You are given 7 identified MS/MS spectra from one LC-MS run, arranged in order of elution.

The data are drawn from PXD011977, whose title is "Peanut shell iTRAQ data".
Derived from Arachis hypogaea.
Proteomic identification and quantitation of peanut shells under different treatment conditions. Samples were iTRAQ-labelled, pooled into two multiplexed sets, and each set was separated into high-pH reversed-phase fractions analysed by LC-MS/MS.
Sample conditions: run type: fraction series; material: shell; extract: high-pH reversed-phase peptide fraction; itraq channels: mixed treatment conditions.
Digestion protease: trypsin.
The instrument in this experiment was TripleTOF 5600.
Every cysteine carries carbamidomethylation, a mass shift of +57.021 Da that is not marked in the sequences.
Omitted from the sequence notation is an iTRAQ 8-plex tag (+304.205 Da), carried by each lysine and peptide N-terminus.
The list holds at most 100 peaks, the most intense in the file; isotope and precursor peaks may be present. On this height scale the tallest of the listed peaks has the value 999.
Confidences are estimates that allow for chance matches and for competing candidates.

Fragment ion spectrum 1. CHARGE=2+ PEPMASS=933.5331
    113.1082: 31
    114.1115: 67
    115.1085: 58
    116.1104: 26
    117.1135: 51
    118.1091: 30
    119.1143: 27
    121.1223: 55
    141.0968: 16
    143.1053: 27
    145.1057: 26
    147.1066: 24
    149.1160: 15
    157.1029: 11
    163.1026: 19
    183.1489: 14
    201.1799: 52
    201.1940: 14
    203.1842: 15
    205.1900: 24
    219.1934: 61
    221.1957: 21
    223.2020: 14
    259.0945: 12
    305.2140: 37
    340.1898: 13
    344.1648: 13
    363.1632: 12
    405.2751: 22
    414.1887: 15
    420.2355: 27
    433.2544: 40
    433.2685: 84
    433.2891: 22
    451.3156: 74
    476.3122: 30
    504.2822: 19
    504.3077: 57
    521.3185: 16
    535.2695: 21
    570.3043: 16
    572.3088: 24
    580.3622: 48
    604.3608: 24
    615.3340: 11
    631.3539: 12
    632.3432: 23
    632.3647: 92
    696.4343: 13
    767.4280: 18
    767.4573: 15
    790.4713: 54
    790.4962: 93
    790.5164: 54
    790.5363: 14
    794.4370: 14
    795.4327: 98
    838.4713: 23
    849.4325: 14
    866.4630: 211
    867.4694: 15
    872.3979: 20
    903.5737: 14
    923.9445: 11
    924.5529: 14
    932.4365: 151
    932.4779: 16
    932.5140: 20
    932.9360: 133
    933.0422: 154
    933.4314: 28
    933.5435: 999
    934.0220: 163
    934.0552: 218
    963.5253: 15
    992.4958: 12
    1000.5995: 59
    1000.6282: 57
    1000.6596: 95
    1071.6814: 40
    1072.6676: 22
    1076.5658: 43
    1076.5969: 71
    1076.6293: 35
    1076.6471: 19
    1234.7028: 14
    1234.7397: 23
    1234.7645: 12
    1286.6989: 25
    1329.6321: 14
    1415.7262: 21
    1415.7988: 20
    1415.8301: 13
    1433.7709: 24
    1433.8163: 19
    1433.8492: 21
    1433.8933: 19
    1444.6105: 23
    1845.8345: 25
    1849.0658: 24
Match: QAQYAPLPIEK, probability 99%
Intensity explained: 60%
Fragment annotation: reporter (113.1082) | reporter (114.1115) | reporter (115.1085) | reporter (116.1104) | reporter (117.1135) | reporter (118.1091) | reporter (119.1143) | reporter (121.1223) | tag ion (305.2140) | internal PIE (340.1898) | internal AQY (363.1632) | a1 (405.2751) | b1 (433.2685) | y1 (451.3156) | a2 (476.3122) | b2 (504.3077) | y2 (580.3622) | a3 (604.3608) | b3-NH3 (615.3340) | b3 (632.3647) | a4 (767.4280) | y4 (790.4962) | b4 (795.4327) | a5 (838.4713) | b5-NH3 (849.4325) | b5 (866.4630) | b5 isotope (867.4694) | y5 (903.5737) | precursor-H2O++ (924.5529) | precursor++ (933.5435) | precursor++ isotope (934.0552) | b6 (963.5253) | y6 (1000.6282) | y7 (1071.6814) | y7 isotope (1072.6676) | b7 (1076.5969) | y8 (1234.7397) | b9 (1286.6989) | b10 (1415.7988) | y10-H2O (1415.8301) | y10 (1433.8163)

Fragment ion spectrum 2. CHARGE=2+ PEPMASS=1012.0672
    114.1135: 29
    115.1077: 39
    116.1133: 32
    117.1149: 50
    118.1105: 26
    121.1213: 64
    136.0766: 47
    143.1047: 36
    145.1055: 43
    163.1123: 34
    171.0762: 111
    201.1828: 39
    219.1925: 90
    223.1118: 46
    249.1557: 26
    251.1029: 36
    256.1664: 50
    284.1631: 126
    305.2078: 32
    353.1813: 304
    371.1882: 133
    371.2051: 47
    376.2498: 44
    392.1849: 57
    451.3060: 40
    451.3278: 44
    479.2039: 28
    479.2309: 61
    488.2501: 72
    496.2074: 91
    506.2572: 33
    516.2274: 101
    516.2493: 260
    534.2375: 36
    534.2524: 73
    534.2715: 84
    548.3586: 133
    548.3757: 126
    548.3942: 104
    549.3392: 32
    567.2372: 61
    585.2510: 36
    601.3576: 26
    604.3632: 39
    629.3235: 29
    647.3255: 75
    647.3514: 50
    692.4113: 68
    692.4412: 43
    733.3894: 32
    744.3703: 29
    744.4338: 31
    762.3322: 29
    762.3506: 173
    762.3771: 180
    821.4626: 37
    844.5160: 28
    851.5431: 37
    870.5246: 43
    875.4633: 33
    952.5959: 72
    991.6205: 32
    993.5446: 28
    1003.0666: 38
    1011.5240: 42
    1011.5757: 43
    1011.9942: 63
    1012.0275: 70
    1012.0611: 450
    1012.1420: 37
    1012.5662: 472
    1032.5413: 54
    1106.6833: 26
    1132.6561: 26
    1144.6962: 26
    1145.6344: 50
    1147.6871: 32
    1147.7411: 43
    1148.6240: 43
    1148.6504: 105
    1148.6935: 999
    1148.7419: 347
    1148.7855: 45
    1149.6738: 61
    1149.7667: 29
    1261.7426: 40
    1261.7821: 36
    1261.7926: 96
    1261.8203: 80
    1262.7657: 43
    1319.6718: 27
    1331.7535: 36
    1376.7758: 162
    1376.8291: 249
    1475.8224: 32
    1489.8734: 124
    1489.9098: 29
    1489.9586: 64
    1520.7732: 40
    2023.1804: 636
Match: ALDEIADISVPGSK, probability 90%
Intensity explained: 15%
Fragment annotation: reporter (114.1135) | reporter (115.1077) | reporter (116.1133) | reporter (117.1149) | reporter (118.1105) | reporter (121.1213) | b1 (376.2498) | y1 (451.3278) | b3 (604.3632) | y4 (692.4113) | b4 (733.3894) | y7 (991.6205) | precursor-H2O++ (1003.0666) | b7 (1032.5413) | y8 (1106.6833) | b8 (1145.6344) | b10 (1331.7535) | precursor (2023.1804)

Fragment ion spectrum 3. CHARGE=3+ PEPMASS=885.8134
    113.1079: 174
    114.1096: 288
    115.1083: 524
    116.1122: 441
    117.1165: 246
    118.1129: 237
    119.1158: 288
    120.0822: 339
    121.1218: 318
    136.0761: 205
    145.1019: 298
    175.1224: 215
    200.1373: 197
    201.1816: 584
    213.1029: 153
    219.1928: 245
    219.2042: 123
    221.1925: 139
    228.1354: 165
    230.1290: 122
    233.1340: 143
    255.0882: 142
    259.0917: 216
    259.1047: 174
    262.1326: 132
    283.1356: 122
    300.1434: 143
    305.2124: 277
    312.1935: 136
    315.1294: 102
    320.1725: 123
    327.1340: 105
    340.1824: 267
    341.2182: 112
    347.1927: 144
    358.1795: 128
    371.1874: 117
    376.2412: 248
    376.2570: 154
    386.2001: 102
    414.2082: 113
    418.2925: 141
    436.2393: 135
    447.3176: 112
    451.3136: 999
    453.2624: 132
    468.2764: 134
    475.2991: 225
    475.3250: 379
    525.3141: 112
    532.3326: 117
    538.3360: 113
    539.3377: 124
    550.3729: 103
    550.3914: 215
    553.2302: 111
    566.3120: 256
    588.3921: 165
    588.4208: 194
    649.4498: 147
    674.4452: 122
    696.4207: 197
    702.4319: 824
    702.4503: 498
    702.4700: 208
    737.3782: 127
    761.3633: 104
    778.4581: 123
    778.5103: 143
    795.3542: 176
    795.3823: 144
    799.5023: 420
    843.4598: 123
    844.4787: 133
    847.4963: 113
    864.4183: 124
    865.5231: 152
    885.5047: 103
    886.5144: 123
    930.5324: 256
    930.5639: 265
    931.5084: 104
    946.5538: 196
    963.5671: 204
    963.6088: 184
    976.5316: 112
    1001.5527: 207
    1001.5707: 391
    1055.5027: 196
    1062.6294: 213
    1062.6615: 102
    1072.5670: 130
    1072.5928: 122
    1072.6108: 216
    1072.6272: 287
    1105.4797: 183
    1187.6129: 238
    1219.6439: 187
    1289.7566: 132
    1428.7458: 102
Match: AVLNPMAAM(ox)FGGIVGQEVVK, probability 99%
Intensity explained: 40%
Fragment annotation: reporter (113.1079) | reporter (114.1096) | reporter (115.1083) | reporter (116.1122) | reporter (117.1165) | reporter (118.1129) | reporter (119.1158) | reporter (121.1218) | internal GGI (228.1354) | tag ion (305.2124) | internal GQE (315.1294) | b1 (376.2570) | a2 (447.3176) | y1 (451.3136) | b2 (475.3250) | y2 (550.3914) | b3 (588.3921) | y3 (649.4498) | a4 (674.4452) | b4 (702.4503) | y4 (778.5103) | b5 (799.5023) | b6 (930.5324) | y6-NH3 (946.5538) | y6 (963.5671) | b7 (1001.5707) | y7 (1062.6615) | b8 (1072.6108) | b9 (1219.6439) | y10 (1289.7566)

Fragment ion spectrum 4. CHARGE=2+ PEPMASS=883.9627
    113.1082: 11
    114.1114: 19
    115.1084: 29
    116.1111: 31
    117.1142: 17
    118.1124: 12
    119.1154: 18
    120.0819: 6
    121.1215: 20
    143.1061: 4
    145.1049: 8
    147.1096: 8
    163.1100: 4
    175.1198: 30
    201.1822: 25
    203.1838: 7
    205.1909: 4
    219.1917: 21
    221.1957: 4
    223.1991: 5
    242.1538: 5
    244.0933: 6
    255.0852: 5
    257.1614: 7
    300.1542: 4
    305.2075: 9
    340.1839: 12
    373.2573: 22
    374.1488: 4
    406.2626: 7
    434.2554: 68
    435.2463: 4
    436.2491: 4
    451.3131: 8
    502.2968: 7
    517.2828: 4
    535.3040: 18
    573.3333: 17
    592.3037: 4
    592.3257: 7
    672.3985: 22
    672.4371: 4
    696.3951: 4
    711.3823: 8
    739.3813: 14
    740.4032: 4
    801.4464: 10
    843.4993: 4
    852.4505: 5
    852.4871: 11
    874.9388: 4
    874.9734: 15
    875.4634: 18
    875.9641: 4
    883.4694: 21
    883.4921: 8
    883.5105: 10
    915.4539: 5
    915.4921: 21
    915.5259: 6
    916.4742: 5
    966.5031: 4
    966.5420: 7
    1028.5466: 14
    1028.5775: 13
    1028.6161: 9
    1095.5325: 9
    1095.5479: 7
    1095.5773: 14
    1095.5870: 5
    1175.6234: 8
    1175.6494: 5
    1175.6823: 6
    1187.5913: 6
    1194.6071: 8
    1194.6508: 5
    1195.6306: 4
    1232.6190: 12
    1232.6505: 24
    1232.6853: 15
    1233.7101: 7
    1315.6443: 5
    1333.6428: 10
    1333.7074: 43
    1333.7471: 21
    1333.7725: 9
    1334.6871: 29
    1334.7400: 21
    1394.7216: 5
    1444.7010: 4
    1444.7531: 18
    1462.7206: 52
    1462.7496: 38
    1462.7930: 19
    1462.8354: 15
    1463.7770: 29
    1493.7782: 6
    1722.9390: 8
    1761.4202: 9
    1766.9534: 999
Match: ETGFLNEVAEVVR, probability 99%
Intensity explained: 71%
Fragment annotation: reporter (113.1082) | reporter (114.1114) | reporter (115.1084) | reporter (116.1111) | reporter (117.1142) | reporter (118.1124) | reporter (119.1154) | reporter (121.1215) | y1 (175.1198) | y2-NH3 (257.1614) | internal EVA (300.1542) | y3 (373.2573) | a1 (406.2626) | b1 (434.2554) | y4 (502.2968) | b2-H2O (517.2828) | b2 (535.3040) | y5 (573.3333) | b3 (592.3257) | y6 (672.3985) | b4 (739.3813) | y7 (801.4464) | b5 (852.4871) | precursor-H2O++ (874.9734) | precursor-NH3++ (875.4634) | precursor-NH3++ isotope (875.9641) | y8 (915.4921) | b6 (966.5031) | y9 (1028.5775) | b7 (1095.5773) | y10 (1175.6494) | b8 (1194.6508) | y11 (1232.6505) | y12 (1333.7074) | b10 (1394.7216) | b11 (1493.7782) | precursor (1766.9534)

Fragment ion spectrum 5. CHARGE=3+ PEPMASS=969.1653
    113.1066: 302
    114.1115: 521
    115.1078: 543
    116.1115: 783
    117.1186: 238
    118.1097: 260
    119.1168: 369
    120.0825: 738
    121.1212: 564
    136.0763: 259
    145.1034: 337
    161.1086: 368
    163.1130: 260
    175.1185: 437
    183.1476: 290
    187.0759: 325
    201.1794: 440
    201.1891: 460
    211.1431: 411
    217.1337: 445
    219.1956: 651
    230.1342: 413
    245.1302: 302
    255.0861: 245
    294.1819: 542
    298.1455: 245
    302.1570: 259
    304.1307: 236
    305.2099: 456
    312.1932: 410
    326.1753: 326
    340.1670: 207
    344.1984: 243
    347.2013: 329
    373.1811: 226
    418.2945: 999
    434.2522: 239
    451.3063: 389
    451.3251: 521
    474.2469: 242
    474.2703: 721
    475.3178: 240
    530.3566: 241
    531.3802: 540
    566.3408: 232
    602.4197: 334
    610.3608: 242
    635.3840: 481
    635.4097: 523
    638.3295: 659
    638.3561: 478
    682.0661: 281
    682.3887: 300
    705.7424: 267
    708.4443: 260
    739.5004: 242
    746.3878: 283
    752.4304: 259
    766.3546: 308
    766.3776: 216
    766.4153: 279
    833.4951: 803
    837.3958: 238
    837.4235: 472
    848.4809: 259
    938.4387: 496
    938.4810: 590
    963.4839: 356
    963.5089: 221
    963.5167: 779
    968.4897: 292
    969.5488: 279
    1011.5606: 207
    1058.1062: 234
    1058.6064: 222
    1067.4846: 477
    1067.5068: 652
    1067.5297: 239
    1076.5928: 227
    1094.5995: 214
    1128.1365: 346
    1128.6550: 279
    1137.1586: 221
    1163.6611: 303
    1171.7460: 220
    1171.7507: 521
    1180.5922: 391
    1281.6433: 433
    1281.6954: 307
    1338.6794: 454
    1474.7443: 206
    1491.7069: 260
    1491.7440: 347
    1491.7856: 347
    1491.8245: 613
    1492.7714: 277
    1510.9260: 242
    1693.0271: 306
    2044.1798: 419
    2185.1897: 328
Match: EGFPLDLSFSAVPFCTPTPSK, probability 90%
Intensity explained: 25%
Fragment annotation: reporter (113.1066) | reporter (114.1115) | reporter (115.1078) | reporter (116.1115) | reporter (117.1186) | reporter (118.1097) | reporter (119.1168) | reporter (121.1212) | tag ion (305.2099) | b1 (434.2522) | y1 (451.3251) | a3 (610.3608) | y3 (635.4097) | b3 (638.3561) | y11-NH3++ (746.3878) | y5 (833.4951) | b5 (848.4809) | b6 (963.5089) | b7 (1076.5928) | y7 (1094.5995) | b8 (1163.6611) | y9 (1338.6794) | y11-NH3 (1491.7856) | y11-NH3 isotope (1492.7714)
Looks chimeric with: LLAHKPQNLSFGEAASLPLTIETAYEGLER, 4+, precursor 970.03. Ions: y1 (175.1185) | y4 (474.2703) | b2 (531.3802) | b3 (602.4197) | y6 (766.3776) | y9 (1067.5068) | y10 (1180.5922) | y11 (1281.6433) | b8 (1510.9260) | b13 (2044.1798)

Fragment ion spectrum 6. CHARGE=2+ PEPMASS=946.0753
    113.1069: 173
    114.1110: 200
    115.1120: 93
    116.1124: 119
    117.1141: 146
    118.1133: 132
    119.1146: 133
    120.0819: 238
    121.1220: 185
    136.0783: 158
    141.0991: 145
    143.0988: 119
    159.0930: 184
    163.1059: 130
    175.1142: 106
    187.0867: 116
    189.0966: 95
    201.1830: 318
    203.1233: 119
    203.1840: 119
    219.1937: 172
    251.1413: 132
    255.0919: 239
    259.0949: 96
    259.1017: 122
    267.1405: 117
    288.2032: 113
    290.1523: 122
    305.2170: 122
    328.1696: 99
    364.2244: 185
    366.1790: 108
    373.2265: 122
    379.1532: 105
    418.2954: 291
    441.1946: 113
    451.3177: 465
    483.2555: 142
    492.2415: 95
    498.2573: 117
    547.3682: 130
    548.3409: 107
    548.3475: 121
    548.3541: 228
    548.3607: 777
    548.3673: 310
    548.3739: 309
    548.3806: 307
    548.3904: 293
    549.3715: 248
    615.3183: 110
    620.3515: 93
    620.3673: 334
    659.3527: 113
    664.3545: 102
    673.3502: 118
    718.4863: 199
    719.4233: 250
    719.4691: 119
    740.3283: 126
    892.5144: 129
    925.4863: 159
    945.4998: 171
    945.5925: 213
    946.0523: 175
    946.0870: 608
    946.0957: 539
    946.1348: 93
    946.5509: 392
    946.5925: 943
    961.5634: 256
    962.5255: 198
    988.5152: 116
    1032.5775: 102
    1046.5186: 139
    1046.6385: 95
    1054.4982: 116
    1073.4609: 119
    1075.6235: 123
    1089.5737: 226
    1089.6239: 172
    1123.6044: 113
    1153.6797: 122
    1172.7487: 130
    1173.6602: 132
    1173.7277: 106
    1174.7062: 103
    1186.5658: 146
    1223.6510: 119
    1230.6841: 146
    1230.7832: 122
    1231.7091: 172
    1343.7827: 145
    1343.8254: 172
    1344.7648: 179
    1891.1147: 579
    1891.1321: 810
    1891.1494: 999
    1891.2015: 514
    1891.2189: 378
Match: LSDVLELVGIPK, probability 90%
Intensity explained: 28%
Fragment annotation: reporter (113.1069) | reporter (114.1110) | reporter (115.1120) | reporter (116.1124) | reporter (117.1141) | reporter (118.1133) | reporter (119.1146) | reporter (121.1220) | tag ion (305.2170) | b1 (418.2954) | y1 (451.3177) | y2 (548.3739) | b3 (620.3515) | y4 (718.4863) | b4 (719.4233) | precursor++ (946.0957) | precursor++ isotope (946.5925) | b6 (961.5634) | y8 (1172.7487) | b8 (1173.7277) | b9 (1230.6841) | b10 (1343.8254) | precursor (1891.2015)

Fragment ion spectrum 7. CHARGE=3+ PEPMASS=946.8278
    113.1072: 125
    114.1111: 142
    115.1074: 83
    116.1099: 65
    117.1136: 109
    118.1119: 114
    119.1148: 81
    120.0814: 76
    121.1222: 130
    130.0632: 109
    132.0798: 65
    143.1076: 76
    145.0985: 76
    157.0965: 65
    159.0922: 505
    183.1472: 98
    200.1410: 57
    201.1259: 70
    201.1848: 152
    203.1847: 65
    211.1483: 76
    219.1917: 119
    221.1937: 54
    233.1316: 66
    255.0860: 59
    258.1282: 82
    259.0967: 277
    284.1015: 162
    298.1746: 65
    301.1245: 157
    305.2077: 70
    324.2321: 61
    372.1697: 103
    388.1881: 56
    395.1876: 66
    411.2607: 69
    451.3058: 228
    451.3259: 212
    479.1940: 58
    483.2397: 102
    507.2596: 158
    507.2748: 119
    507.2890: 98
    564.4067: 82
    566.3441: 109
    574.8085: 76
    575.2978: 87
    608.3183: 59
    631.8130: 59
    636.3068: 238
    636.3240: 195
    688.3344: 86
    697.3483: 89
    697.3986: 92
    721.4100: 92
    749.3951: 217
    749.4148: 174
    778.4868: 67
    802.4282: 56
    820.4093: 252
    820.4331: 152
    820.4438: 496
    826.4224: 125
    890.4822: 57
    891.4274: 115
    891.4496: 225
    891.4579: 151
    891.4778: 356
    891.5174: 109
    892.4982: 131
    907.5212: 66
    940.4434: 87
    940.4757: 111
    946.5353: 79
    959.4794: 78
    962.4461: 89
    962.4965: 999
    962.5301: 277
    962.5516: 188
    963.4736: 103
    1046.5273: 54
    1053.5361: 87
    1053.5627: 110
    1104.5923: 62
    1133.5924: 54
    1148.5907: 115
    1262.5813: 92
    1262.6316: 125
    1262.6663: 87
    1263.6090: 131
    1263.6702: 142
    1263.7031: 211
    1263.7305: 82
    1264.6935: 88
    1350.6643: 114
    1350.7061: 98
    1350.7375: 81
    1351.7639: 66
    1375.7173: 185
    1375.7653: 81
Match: SDELAAAWNIISPILNEMDK, probability 99%
Intensity explained: 45%
Fragment annotation: reporter (113.1072) | reporter (114.1111) | reporter (115.1074) | reporter (116.1099) | reporter (117.1136) | reporter (118.1119) | reporter (119.1148) | reporter (121.1222) | W immonium (159.0922) | internal ISP (298.1746) | tag ion (305.2077) | internal PIL (324.2321) | internal AWN (372.1697) | internal IISP (411.2607) | y1 (451.3259) | b2 (507.2748) | y2 (566.3441) | y7-H2O++ (574.8085) | y7-NH3++ (575.2978) | a3 (608.3183) | b3 (636.3068) | y3 (697.3986) | a4 (721.4100) | b4 (749.3951) | b5-H2O (802.4282) | b5 (820.4331) | y4 (826.4224) | b6 (891.4778) | y5 (940.4757) | b7 (962.4965) | y6 (1053.5627) | b8 (1148.5907) | b9 (1262.6316) | y8 (1263.7031) | y8 isotope (1264.6935) | y9 (1350.7375) | b10 (1375.7173)